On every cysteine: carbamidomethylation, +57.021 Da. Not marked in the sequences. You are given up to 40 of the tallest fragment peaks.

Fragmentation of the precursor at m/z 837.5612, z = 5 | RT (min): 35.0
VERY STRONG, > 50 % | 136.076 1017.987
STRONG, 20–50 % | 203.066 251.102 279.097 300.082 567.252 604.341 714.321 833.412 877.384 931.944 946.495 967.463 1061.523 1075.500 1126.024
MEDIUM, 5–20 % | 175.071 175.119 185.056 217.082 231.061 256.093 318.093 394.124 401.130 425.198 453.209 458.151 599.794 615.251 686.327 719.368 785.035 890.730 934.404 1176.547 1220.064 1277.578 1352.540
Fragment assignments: 175.119 (y1), 604.341 (y5), 719.368 (y6), 833.412 (y7), 946.495 (y8), 1061.523 (y9), 599.794 (y10 2+), 931.944 (y15 2+), 967.463 (y16 2+), 1017.987 (y17 2+), 1075.500 (y18 2+), 1126.024 (y19 2+), 1176.547 (y20 2+), 1220.064 (y21 2+), 1277.578 (y22 2+), 453.209 (b4), 567.252 (b5), 714.321 (b6), 877.384 (b7), 934.404 (b8), 1352.540 (b12), 686.327 (a6), 175.071 (int. DS-CO), 185.056 (int. DS-H2O), 203.066 (int. DS), 217.082 (int. DT), 231.061 (int. DD), 251.102 (int. DY-CO), 279.097 (int. DY), 300.082 (int. DSD-H2O), 318.093 (int. DSD), 394.124 (int. DYD), 136.076 (Imm-Y)
Peptide candidates:
* VDTHNFYGTDSDYDDSTTDTATMRFEHDINDNTTIR (confidence 99%)
Mods: none | Theoretical neutral mass: 4182.7621 Da | Mass error: +1.8 ppm | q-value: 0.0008 | Source protein: Catecholate siderophore receptor Fiu (fiu, Q8X7W7) | Residues: 290-325 | Order not shown by the fragments: V1-H4, T9-D12, Y13-D14, T22-E26, N32-I35

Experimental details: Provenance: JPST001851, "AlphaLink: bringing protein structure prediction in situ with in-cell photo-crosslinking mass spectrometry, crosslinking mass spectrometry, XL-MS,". Derived from Escherichia coli. Proteolysis was carried out with trypsin. Recorded on Orbitrap Fusion Lumos.